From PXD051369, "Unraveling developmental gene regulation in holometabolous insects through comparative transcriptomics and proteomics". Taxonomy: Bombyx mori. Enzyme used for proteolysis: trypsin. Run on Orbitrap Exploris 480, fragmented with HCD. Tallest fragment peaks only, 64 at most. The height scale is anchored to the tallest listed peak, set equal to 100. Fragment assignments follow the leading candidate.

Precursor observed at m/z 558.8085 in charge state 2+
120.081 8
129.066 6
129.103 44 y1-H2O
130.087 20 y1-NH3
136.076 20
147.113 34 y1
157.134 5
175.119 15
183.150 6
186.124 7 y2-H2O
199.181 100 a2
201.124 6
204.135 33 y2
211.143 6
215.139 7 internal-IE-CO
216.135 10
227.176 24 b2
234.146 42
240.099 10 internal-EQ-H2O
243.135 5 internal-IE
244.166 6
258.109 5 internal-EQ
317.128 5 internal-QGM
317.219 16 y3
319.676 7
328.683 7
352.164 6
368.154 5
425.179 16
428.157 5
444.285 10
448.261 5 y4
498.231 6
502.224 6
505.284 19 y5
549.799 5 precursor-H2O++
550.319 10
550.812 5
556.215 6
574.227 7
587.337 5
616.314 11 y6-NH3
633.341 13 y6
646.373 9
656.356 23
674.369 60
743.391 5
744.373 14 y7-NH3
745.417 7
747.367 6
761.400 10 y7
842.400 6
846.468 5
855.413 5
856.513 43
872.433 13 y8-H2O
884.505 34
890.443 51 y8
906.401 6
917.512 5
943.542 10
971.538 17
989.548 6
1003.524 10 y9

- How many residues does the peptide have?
  A total of 10 residues.

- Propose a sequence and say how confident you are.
  LIEQQGMIGK - high
Looks chimeric with: RVLMSSPLSK (2+, m/z 559.33): y2 234.146, y4 444.285, b5 587.337, b6 674.369, b8 884.505, b9 971.538